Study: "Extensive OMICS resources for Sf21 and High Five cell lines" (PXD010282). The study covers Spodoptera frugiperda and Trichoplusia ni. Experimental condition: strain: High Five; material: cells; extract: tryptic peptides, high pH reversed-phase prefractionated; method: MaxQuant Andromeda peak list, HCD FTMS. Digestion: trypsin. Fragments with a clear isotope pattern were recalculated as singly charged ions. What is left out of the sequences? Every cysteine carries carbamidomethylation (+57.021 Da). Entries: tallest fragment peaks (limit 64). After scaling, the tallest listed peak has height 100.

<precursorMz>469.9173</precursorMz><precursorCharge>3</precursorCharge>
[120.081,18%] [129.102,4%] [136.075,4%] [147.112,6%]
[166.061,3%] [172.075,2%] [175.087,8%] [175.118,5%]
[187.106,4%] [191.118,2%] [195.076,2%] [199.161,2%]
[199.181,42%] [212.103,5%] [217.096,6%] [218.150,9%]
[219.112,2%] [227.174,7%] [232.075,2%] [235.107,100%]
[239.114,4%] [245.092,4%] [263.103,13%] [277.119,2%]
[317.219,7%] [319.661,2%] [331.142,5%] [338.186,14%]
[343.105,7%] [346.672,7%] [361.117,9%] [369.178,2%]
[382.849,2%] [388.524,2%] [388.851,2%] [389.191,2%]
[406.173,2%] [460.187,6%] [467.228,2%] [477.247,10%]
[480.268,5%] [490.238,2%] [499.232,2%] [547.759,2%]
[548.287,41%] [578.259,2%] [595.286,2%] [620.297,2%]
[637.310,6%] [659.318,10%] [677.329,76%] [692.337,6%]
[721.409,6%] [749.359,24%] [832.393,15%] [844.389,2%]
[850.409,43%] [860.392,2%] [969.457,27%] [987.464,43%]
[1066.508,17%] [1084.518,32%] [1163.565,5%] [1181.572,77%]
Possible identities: {"LIPPHTGPQEYR": "65%", "LLPPHTGPQEYR": "35%"}
Observed mass: 1406.730 Da
Annotation under the best match: 175.118 is y1, 338.186 is y2, 467.228 is y3, 595.286 is y4, 692.337 is y5, 346.672 is y5²⁺, 749.359 is y6, 850.409 is y7, 987.464 is y8, 1084.518 is y9, 1181.572 is y10, 227.174 is b2, 578.259 is y4-NH3, 832.393 is y7-H2O, 969.457 is y8-H2O, 1066.508 is y9-H2O, 1163.565 is y10-H2O, 199.181 is a2, 239.114 is internal HT, 136.075 is imm(Y)